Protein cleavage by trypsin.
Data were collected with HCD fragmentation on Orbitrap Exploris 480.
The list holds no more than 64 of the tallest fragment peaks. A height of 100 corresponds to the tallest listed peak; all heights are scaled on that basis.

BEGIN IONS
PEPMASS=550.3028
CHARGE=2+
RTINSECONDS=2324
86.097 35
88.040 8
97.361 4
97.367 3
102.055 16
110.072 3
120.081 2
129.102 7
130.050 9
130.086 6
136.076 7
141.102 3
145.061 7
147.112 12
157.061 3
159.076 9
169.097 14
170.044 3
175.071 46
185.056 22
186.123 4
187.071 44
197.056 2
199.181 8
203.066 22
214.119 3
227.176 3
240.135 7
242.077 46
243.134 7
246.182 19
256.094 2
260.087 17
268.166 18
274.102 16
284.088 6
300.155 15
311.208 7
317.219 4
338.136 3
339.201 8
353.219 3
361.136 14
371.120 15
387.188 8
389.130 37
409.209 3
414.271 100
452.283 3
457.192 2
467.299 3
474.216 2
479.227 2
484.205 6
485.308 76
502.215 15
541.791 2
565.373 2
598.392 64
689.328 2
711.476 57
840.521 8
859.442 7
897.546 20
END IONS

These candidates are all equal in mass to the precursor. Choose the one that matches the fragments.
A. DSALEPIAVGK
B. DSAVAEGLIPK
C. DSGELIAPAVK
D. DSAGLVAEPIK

(C)

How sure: 99%
What each peak is:
ion	m/z
y4	414.271
y5	485.308
y6	598.392
y7	711.476
a2	175.071
b3-H2O	242.077
int(GE)	187.071
b4	389.130
Imm-L/I	86.097
b2-H2O	185.056
b2	203.066
y9	897.546
y2	246.182
int(PAV)	268.166
b3	260.087
int(SGE)	274.102
Imm-E	102.055
b5	502.215
int(GEL)	300.155
b4-H2O	371.120
a4	361.136
int(AP)	169.097
y1	147.112
int(GE-CO)	159.076
a1	88.040
y8	840.521
int(SGEL)	387.188
int(LI-CO)	199.181
int(APAV)	339.201
int(APA)	240.135
int(EL)	243.134
int(SG)	145.061
y1-H2O	129.102
b5-H2O	484.205
y1-NH3	130.086
y3	317.219
int(AP-CO)	141.102
int(IAPA)	353.219
int(LI)	227.176
a5	474.216
parent-NH3++	541.791
int(SGE-H2O)	256.094